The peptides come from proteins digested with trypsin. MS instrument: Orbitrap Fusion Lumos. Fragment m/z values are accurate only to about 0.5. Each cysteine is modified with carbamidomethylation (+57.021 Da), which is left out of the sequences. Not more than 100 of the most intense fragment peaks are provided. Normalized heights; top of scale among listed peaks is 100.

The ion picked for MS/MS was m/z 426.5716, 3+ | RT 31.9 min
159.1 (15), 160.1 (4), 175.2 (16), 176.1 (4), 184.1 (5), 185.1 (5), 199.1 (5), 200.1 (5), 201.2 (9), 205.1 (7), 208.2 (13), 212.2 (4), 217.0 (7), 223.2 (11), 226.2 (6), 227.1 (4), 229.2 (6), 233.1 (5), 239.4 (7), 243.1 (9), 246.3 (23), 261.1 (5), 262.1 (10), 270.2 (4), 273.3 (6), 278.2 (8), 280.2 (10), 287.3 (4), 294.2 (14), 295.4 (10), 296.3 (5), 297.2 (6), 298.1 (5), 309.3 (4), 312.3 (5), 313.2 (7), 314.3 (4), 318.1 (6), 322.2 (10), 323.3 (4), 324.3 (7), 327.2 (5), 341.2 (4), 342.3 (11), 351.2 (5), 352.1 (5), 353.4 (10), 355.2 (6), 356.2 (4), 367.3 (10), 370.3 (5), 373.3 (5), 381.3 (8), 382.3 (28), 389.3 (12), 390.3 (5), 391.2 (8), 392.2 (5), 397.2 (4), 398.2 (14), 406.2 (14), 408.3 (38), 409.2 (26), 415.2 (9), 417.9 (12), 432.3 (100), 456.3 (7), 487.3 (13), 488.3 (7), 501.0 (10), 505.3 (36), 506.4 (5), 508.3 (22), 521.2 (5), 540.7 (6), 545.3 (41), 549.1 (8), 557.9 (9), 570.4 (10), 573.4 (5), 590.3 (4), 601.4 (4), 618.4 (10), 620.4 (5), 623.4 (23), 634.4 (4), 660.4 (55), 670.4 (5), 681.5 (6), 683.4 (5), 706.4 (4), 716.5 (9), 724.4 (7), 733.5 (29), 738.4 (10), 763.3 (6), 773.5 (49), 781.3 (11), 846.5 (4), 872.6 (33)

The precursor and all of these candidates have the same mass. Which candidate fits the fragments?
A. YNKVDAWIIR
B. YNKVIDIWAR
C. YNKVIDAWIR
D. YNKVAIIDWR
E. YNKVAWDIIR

Selected: B, YNKVIDIWAR. How many b and y ions match? 11 for A, 19 for B, 15 for C, 10 for D and 11 for E.

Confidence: 99%
Fragment matches: 432.3 y3; 660.4 y5; 773.5 y6; 545.3 y4; 505.3 b4; 872.6 y7; 733.5 b6; 246.3 y2; 175.2 y1; 159.1 imm. W; 406.2 b3; 487.3 b4-H2O; 389.3 b3-NH3; 618.4 b5; 501.0 y8++; 367.3 b6++; 557.9 y9++; 278.2 b2; 229.2 y2-NH3; 506.4 b4 isotope; 846.5 b7